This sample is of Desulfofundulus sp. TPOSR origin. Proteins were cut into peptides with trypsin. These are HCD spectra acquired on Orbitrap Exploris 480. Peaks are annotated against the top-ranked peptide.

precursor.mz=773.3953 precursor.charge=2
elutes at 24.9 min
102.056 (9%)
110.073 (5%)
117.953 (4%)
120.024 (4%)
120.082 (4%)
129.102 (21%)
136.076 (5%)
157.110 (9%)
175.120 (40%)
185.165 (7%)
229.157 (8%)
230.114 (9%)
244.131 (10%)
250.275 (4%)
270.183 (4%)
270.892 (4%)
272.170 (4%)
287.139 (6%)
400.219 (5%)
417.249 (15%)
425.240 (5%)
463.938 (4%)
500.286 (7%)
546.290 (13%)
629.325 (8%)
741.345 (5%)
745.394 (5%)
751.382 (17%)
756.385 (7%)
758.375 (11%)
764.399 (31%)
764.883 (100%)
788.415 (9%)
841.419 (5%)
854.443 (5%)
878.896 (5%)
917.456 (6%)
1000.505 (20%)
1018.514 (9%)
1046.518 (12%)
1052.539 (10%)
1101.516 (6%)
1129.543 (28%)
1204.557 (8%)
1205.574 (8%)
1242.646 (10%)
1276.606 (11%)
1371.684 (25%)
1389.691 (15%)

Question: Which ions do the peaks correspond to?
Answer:
  175.120 y1 +R
  417.249 y3 +LE
  546.290 y4 +E
  788.415 y6 +LE
  917.456 y7 +E
  1046.518 y8 +E
  1276.606 y10 +TE
  1389.691 y11 +I
  500.286 b4
  629.325 b5 +E
  758.375 b6 +E
  1000.505 b8 +LE
  1129.543 b9 +E
  1242.646 b10 +L
  1371.684 b11 +E
  157.110 y1-H2O
  287.139 y2-NH3
  400.219 y3-NH3
  741.345 b6-NH3
  854.443 b7-NH3
  764.399 precursor-H2O²⁺
  764.883 precursor-NH3²⁺
  102.056 immonium E

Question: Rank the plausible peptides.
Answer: RITEEELEELER
Chance of being right: 0.99